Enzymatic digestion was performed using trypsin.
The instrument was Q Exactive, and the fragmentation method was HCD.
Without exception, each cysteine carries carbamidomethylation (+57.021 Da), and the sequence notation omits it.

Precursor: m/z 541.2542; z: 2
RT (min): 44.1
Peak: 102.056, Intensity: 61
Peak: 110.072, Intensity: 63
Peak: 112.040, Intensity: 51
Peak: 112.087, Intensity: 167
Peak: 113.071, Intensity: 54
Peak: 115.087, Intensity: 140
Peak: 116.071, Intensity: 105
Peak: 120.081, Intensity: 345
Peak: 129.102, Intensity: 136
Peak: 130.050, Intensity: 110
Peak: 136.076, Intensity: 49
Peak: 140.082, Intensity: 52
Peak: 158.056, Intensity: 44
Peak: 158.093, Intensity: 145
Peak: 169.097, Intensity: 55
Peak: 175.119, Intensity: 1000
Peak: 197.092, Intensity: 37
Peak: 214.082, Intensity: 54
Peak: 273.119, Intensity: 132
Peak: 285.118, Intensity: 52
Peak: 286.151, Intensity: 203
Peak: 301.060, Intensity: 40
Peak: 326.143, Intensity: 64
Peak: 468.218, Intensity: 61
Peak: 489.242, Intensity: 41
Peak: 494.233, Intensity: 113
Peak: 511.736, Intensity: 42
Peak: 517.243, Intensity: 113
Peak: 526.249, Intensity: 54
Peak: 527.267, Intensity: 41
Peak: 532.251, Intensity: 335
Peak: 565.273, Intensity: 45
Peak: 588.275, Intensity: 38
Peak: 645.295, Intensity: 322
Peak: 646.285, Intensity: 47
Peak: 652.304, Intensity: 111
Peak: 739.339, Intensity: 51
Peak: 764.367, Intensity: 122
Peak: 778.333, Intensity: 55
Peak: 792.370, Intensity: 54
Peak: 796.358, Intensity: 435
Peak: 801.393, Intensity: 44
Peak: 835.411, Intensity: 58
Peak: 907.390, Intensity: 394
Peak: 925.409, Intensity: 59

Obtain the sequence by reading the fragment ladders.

Precursor m/z 541.2542 at 2+ works out to 1080.494 Da neutral mass.

y ladder (C-terminus first), start = water + proton (19.018):
y1 175.119: +156.101 = R
y ion 494.233: +319.114 = a stretch that the mass alone does not identify
y ion 565.273: +71.040 = A
y ion 652.304: +87.031 = S
y ion 739.339: +87.035 = S
y ion 796.358: +57.019 = G
Gap from the last y ion to MH+: 285.14 = a gap, perhaps E + R, or V + W

Stepping through the b ions from the N-terminus, beginning from a proton (1.007):
b1 130.050: +129.043 = a mass that would fit E
b2 286.151: +156.101 = R
b ion 588.275: +302.124 = a stretch that the mass alone does not identify
b ion 645.295: +57.020 = G
b ion 792.370: +147.075 = F
b ion 907.390: +115.020 = D
Last b ion to MH+ minus water: 156.10 = R

These singly charged ions give only part of the sequence: [129.043]RGSSAGFDR.

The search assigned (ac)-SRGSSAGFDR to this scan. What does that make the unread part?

Gap 129.043 -> (ac)-S (129.043)
Total: 1080.495 Da calculated, 1080.494 Da from the precursor.

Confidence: 99%
Peak labels: 102.056 is a1+ | 112.087 is immonium R-NH3 | 120.081 is immonium F | 130.050 is b1+ | 158.093 is y1-NH3+ | 175.119 is y1+ | 273.119 is y2-NH3+ | 286.151 is b2+ | 326.143 is b3-NH3+ | 468.218 is y9-NH3++ | 494.233 is y4+ | 532.251 is p-H2O++ | 565.273 is y5+ | 588.275 is b6+ | 645.295 is b7+ | 652.304 is y6+ | 739.339 is y7+ | 764.367 is a8+ | 792.370 is b8+ | 796.358 is y8+ | 907.390 is b9+